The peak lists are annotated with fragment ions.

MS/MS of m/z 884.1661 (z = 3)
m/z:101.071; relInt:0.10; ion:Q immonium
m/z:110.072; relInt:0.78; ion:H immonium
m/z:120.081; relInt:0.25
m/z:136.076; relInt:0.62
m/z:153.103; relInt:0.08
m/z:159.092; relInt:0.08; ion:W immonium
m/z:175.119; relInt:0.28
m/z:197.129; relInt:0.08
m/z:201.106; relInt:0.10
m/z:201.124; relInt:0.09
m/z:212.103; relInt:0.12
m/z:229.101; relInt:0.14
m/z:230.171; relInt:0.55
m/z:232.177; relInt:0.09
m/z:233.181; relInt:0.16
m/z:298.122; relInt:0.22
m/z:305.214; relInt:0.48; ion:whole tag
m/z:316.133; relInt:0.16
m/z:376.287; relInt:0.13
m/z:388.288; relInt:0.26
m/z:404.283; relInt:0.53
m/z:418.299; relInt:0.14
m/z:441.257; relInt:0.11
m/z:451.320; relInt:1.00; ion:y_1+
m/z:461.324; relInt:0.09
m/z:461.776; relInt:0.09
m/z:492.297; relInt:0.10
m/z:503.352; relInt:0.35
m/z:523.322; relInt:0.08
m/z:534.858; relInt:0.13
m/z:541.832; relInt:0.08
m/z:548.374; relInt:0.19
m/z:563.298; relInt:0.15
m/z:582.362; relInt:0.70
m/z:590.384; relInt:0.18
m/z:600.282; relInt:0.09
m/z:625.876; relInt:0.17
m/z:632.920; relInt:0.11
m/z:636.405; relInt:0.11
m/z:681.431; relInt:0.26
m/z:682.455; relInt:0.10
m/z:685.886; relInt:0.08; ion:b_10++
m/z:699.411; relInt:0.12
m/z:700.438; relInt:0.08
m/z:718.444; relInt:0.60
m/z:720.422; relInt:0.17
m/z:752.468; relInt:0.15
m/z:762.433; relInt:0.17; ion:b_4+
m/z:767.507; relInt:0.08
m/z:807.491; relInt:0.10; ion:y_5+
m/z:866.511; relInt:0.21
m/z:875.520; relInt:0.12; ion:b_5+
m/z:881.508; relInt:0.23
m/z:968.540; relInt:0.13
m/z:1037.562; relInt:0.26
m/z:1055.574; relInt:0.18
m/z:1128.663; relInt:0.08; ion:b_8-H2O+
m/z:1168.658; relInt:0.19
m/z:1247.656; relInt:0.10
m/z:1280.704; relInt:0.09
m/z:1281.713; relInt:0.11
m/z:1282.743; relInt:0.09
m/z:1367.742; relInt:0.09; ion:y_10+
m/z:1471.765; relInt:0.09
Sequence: (tmtpro)-SLQELLSAHSLSSWGAEVK(tmtpro) (high, 90%)
PTMs: a TMTpro tag on the N-terminus and a TMTpro tag on K19
Formula: C106[13C]14H194N26[15N]4O36
Cleavages seen: 6 of 18
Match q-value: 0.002
Source protein: Poly [ADP-ribose] polymerase (Parp1, Q921K2)
Protein positions: 469-487

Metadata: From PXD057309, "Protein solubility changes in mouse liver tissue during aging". Taxon: Mus musculus. The study examines how protein solubility changes in mouse liver with age, profiling soluble and insoluble (insolubilome) protein fractions. Liver tissue fractions from mice of different ages were TMT 18-plex labelled, pooled and fractionated, so each run holds all conditions. The sample: run type: fraction series; material: liver; fraction: 15. Proteolysis was carried out with trypsin. Spectra were recorded on Orbitrap Exploris 480 using HCD fragmentation.